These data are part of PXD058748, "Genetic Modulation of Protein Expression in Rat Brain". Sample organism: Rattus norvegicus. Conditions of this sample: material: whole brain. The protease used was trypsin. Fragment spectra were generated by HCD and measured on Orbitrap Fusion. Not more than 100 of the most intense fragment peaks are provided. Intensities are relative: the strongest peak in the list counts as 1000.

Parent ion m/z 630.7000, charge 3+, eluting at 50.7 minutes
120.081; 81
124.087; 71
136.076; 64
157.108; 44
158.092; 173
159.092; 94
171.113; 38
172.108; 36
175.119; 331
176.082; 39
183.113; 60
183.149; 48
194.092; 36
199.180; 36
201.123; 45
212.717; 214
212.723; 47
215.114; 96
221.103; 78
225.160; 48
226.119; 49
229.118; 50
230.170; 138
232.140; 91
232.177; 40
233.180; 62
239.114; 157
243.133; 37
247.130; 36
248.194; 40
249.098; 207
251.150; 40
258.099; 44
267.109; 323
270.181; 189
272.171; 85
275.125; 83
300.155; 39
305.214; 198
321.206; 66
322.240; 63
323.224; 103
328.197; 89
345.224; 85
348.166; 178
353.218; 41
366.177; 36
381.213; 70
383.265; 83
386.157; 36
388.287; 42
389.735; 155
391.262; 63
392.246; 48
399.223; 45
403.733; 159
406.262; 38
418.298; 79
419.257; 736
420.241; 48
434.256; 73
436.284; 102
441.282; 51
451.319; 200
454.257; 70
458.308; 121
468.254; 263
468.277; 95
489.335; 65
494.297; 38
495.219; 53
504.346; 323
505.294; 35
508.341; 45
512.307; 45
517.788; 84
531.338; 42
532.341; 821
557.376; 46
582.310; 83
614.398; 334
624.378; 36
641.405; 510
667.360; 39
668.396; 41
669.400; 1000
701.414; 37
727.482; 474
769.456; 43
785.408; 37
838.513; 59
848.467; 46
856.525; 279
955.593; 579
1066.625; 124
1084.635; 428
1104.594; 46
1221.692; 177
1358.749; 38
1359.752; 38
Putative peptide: (tmtpro)-NLHHEVELGVLLGR
Probability correct: 99%
Lower-ranked matches: nothing close
PTMs: a TMTpro tag on the N-terminus
Elemental formula: C78[13C]7H141N23[15N]2O23
Calculated mass: 1889.0808 Da
Explained intensity: 74%
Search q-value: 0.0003
Organism: Rattus norvegicus
Observed mass: 1889.078 Da
Residues whose order the peaks leave open: none
Interpreted peaks: 175.119 = y1; 232.140 = y2; 345.224 = y3; 458.308 = y4; 557.376 = y5; 614.398 = y6; 727.482 = y7; 856.525 = y8; 955.593 = y9; 1084.635 = y10; 1221.692 = y11; 1358.749 = y12; 419.257 = b1; 532.341 = b2; 669.400 = b3; 403.733 = b4++; 468.254 = b5++; 517.788 = b6++; 582.310 = b7++; 667.360 = b9++; 157.108 = y1-H2O; 158.092 = y1-NH3; 215.114 = y2-NH3; 328.197 = y3-NH3; 441.282 = y4-NH3; 838.513 = y8-H2O; 1066.625 = y10-H2O; 391.262 = a1; 504.346 = a2; 641.405 = a3; 171.113 = int(LG); 201.123 = int(EV-CO); 229.118 = int(EV); 239.114 = int(HE-CO); 243.133 = int(EL); 247.130 = int(HH-CO); 249.098 = int(HE-H2O); 251.150 = int(LH); 267.109 = int(HE); 270.181 = int(LGV); 275.125 = int(HH); 300.155 = int(ELG); 348.166 = int(HEV-H2O); 366.177 = int(HEV); 383.265 = int(LGVL); 399.223 = int(VELG); 495.219 = int(HEVE); 305.214 = tag ion; 1359.752 = y12 M+1